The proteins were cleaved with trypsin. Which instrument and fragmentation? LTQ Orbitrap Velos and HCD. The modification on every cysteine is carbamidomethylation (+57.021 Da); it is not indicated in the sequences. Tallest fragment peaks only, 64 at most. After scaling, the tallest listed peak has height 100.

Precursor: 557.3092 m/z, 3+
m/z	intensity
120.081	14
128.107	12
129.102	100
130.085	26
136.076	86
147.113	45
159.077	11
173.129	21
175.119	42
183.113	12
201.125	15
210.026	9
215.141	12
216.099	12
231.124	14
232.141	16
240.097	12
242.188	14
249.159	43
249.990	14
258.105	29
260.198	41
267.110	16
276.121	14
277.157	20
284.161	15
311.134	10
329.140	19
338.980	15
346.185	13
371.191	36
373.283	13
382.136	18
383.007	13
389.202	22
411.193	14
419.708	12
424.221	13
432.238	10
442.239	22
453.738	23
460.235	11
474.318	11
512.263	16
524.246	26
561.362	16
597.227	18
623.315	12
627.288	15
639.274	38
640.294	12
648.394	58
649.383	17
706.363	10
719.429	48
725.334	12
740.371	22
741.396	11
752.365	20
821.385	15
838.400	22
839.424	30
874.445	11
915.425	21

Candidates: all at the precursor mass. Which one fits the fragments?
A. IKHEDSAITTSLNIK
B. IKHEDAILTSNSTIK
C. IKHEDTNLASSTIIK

Option C: IKHEDTNLASSTIIK. Tally of matched b and y ions: 4 for A, 5 for B and 10 for C.

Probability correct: 99%
Peak assignments: 147.113 [y1], 260.198 [y2], 373.283 [y3], 561.362 [y5], 648.394 [y6], 719.429 [y7], 242.188 [b2], 623.315 [b5], 838.400 [b7], 419.708 [b7 2+], 129.102 [y1-H2O], 130.085 [y1-NH3], 706.363 [b6-H2O], 821.385 [b7-NH3], 411.193 [b7-NH3 2+], 276.121 [SST internal], 382.136 [HED internal], 389.202 [SSTI internal]